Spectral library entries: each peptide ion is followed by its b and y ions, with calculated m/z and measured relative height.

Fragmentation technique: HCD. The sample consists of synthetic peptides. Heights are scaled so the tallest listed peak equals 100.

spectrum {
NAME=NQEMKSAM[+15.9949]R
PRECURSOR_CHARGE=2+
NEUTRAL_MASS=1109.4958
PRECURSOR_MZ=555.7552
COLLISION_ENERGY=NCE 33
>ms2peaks
175.119 | 26 <y1>; 243.109 | 100 <b2>;
370.183 | 4 <y6++>; 372.151 | 41 <b3>;
393.191 | 8 <y3>; 434.704 | 7 <y7++>;
480.223 | 40 <y4>; 498.734 | 18 <y8++>;
503.192 | 4 <b4>; 608.318 | 27 <y5>;
739.359 | 38 <y6>; 868.402 | 88 <y7>
}

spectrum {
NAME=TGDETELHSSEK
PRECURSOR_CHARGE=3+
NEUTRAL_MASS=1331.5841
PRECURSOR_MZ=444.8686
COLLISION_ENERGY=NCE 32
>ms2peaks
147.113 | 77 <y1>; 159.076 | 65 <b2>;
274.103 | 23 <b3>; 276.155 | 8 <y2>;
294.143 | 24 <y5++>; 350.685 | 8 <y6++>;
363.187 | 25 <y3>; 403.146 | 7 <b4>;
415.206 | 7 <y7++>; 450.219 | 88 <y4>;
465.730 | 49 <y8++>; 530.251 | 23 <y9++>;
587.278 | 100 <y5>; 587.765 | 23 <y10++>;
616.276 | 35 <y11++>; 700.362 | 74 <y6>;
829.405 | 50 <y7>; 930.453 | 48 <y8>
}

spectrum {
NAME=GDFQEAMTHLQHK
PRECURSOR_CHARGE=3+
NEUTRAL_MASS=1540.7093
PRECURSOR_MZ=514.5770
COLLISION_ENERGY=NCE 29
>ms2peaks
147.113 | 38 <y1>; 173.056 | 21 <b2>;
284.172 | 11 <y2>; 320.124 | 9 <b3>;
331.690 | 4 <y5++>; 382.214 | 11 <y6++>;
412.230 | 11 <y3>; 447.734 | 20 <y7++>;
483.253 | 41 <y8++>; 525.314 | 11 <y4>;
547.774 | 100 <y9++>; 611.803 | 43 <y10++>;
685.338 | 59 <y11++>; 763.421 | 13 <y6>
}

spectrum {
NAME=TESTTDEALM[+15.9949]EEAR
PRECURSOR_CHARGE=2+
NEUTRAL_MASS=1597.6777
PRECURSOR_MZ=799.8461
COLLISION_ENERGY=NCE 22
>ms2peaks
175.119 | 16 <y1>; 231.098 | 82 <b2>;
246.156 | 29 <y2>; 318.130 | 26 <b3>;
375.199 | 18 <y3>; 419.177 | 9 <b4>;
504.241 | 37 <y4>; 520.225 | 10 <b5>;
590.761 | 11 <y10++>; 635.252 | 23 <b6>;
641.285 | 11 <y11++>; 651.277 | 66 <y5>;
684.801 | 100 <y12++>; 749.322 | 7 <y13++>;
764.361 | 78 <y6>; 835.398 | 76 <y7>;
948.416 | 17 <b9>; 964.440 | 47 <y8>;
1079.467 | 80 <y9>; 1095.451 | 9 <b10>;
1180.515 | 70 <y10>; 1224.494 | 7 <b11>;
1281.563 | 37 <y11>; 1353.536 | 9 <b12>;
1368.595 | 82 <y12>; 1424.573 | 5 <b13>
}

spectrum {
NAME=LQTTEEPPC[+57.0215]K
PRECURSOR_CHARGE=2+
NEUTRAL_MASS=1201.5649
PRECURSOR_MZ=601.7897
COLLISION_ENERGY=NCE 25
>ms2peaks
147.113 | 18 <y1>; 242.150 | 63 <b2>;
343.198 | 11 <b3>; 404.196 | 6 <y3>;
501.249 | 48 <y4>; 545.248 | 7 <y9++>;
573.288 | 6 <b5>; 630.292 | 13 <y5>;
702.330 | 11 <b6>; 759.334 | 17 <y6>;
860.382 | 24 <y7>; 961.430 | 100 <y8>
}

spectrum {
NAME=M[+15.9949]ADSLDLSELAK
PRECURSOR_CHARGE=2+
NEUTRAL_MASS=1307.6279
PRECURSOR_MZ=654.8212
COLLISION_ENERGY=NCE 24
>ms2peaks
147.113 | 28 <y1>; 218.150 | 20 <y2>;
219.080 | 98 <b2>; 331.234 | 15 <y3>;
334.107 | 48 <b3>; 421.139 | 32 <b4>;
460.277 | 12 <y4>; 534.223 | 11 <b5>;
547.309 | 39 <y5>; 649.250 | 12 <b6>;
660.393 | 30 <y6>; 762.334 | 7 <b7>;
775.420 | 100 <y7>; 888.504 | 40 <y8>;
975.536 | 61 <y9>; 1090.563 | 87 <y10>;
1161.600 | 22 <y11>
}

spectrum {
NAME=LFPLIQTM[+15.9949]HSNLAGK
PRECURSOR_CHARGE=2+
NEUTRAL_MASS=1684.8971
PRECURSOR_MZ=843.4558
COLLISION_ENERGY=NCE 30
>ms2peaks
147.113 | 5 <y1>; 204.134 | 7 <y2>;
261.160 | 17 <b2>; 275.171 | 6 <y3>;
358.213 | 4 <b3>; 471.297 | 4 <b4>;
589.330 | 4 <y6>; 608.311 | 5 <y11++>;
713.380 | 100 <y13++>; 786.914 | 24 <y14++>;
974.472 | 6 <y9>; 1102.531 | 12 <y10>;
1328.699 | 4 <y12>; 1425.752 | 12 <y13>
}

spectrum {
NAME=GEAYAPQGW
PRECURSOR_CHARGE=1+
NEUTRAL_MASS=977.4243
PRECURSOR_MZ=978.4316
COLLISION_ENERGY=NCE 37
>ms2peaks
187.071 | 60 <b2>; 205.097 | 47 <y1>;
258.108 | 100 <b3>; 262.119 | 19 <y2>;
390.177 | 28 <y3>; 421.172 | 6 <b4>;
487.230 | 82 <y4>; 492.209 | 3 <b5>;
558.267 | 7 <y5>
}

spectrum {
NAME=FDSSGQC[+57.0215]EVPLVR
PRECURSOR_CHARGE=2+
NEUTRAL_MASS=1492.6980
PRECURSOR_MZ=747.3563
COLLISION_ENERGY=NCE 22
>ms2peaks
175.119 | 16 <y1>; 263.103 | 8 <b2>;
274.187 | 4 <y2>; 350.135 | 9 <b3>;
437.167 | 6 <b4>; 484.324 | 100 <y4>;
572.793 | 5 <y10++>; 583.393 | 17 <y5>;
616.309 | 17 <y11++>; 622.247 | 9 <b6>;
712.435 | 11 <y6>; 782.277 | 4 <b7>;
872.466 | 31 <y7>; 911.320 | 5 <b8>;
1000.524 | 5 <y8>; 1010.388 | 33 <b9>;
1057.546 | 12 <y9>; 1144.578 | 9 <y10>;
1220.525 | 5 <b11>; 1319.594 | 7 <b12>
}

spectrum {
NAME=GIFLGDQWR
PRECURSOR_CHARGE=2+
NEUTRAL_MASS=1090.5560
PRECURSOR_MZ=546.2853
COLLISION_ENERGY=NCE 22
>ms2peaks
171.113 | 15 <b2>; 175.119 | 4 <y1>;
318.181 | 59 <b3>; 361.198 | 4 <y2>;
387.698 | 4 <y6++>; 431.265 | 14 <b4>;
461.233 | 72 <y7++>; 488.287 | 3 <b5>;
489.257 | 5 <y3>; 517.775 | 1 <y8++>;
603.314 | 1 <b6>; 604.284 | 10 <y4>;
661.305 | 100 <y5>; 731.372 | 1 <b7>;
774.389 | 35 <y6>; 917.452 | 1 <b8>;
921.458 | 26 <y7>
}

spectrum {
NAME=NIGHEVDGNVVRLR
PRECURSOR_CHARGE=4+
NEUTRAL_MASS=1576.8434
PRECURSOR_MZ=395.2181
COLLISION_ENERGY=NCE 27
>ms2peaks
175.119 | 5 <y1>; 222.656 | 1 <y3++>;
228.134 | 2 <b2>; 272.190 | 3 <y4++>;
288.203 | 2 <y2>; 310.182 | 1 <y8+++>;
321.724 | 5 <y5++>; 378.746 | 5 <y6++>;
407.256 | 61 <y7++>; 431.906 | 27 <y11+++>;
444.304 | 1 <y3>; 450.913 | 100 <y12+++>;
464.770 | 76 <y8++>; 488.607 | 9 <y13+++>;
514.304 | 29 <y9++>; 543.373 | 1 <y4>;
551.257 | 1 <b5>; 578.825 | 64 <y10++>;
647.355 | 3 <y11++>; 675.865 | 2 <y12++>
}

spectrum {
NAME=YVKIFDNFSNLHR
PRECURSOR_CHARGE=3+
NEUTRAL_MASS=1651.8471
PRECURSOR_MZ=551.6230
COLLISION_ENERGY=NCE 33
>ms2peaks
156.593 | 5 <y2++>; 175.119 | 42 <y1>;
213.135 | 4 <y3++>; 263.139 | 21 <b2>;
270.156 | 5 <y4++>; 312.178 | 36 <y2>;
313.672 | 16 <y5++>; 383.710 | 2 <b6++>;
387.206 | 12 <y6++>; 391.234 | 6 <b3>;
425.262 | 26 <y3>; 440.732 | 4 <b7++>;
444.228 | 9 <y7++>; 501.741 | 7 <y8++>;
504.318 | 11 <b4>; 514.266 | 2 <b8++>;
539.305 | 56 <y4>; 575.275 | 20 <y9++>;
614.803 | 2 <b10++>; 626.337 | 100 <y5>;
631.817 | 13 <y10++>; 651.386 | 4 <b5>;
671.346 | 1 <b11++>; 695.865 | 43 <y11++>;
745.399 | 6 <y12++>; 766.413 | 9 <b6>;
773.405 | 17 <y6>; 880.456 | 12 <b7>;
887.448 | 12 <y7>; 1002.475 | 11 <y8>;
1027.525 | 2 <b8>; 1114.557 | 1 <b9>;
1149.544 | 15 <y9>; 1228.600 | 1 <b10>;
1262.628 | 5 <y10>
}

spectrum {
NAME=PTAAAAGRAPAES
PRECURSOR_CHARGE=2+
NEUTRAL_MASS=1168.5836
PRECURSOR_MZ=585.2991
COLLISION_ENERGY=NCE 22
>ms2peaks
106.050 | 1 <y1>; 199.108 | 34 <b2>;
235.092 | 6 <y2>; 270.145 | 20 <b3>;
306.130 | 1 <y3>; 341.182 | 40 <b4>;
403.182 | 25 <y4>; 412.219 | 32 <b5>;
415.212 | 1 <y9++>; 432.738 | 4 <b10++>;
450.730 | 1 <y10++>; 468.257 | 13 <b11++>;
474.219 | 8 <y5>; 483.256 | 27 <b6>;
486.249 | 4 <y11++>; 532.778 | 100 <b12++>;
536.773 | 3 <y12++>; 540.278 | 2 <b7>;
630.321 | 3 <y6>; 687.342 | 22 <y7>;
696.379 | 4 <b8>; 758.379 | 21 <y8>;
767.416 | 11 <b9>; 829.416 | 18 <y9>;
900.453 | 10 <y10>; 935.506 | 3 <b11>;
971.490 | 17 <y11>; 1072.538 | 5 <y12>
}

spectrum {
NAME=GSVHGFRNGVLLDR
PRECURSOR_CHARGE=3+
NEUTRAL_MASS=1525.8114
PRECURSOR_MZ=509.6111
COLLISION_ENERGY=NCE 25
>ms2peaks
145.061 | 2 <b2>; 175.119 | 21 <y1>;
371.193 | 3 <b7++>; 381.188 | 19 <b4>;
438.210 | 3 <b5>; 471.778 | 2 <y8++>;
506.260 | 14 <b10++>; 516.314 | 10 <y4>;
545.312 | 3 <y9++>; 562.802 | 3 <b11++>;
573.823 | 100 <y10++>; 642.352 | 83 <y11++>;
676.857 | 25 <b13++>; 691.886 | 9 <y12++>
}